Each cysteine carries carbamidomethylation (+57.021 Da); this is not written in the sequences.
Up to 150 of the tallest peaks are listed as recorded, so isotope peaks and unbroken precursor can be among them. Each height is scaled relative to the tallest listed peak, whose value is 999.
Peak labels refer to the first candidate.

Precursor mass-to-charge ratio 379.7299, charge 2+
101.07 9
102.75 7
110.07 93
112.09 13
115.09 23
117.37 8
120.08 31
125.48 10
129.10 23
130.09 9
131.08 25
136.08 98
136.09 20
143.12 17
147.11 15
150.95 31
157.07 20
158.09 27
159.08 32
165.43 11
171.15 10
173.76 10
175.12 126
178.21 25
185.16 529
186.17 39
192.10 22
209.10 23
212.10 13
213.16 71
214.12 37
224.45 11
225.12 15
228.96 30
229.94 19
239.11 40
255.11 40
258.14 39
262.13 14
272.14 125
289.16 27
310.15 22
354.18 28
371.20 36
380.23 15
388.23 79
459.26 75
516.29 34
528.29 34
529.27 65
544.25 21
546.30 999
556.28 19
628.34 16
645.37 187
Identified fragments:
y5 546.30
a2 185.16
y6 645.37
y1 175.12
y2-NH3 272.14
y3 388.23
y4 459.26
b2 213.16
y5-NH3 529.27
int(VSA) 258.14
a2 isotope 186.17
int(VN) 214.12
y3-NH3 371.20
y5-H2O 528.29
int(SA) 159.08
y1-NH3 158.09
y2 289.16
int(SA-CO) 131.08
y6-NH3 628.34
immonium R-NH3 112.09
Top hit: LVSAVNR, probability 0.99
Mods: none; Molecular formula: C32H59N11O10; Theoretical neutral mass: 757.4446 Da; Intensity explained: 76%; Bonds covered: 6 of 6; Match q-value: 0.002

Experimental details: enzyme=trypsin. Acquired on Orbitrap Fusion Lumos.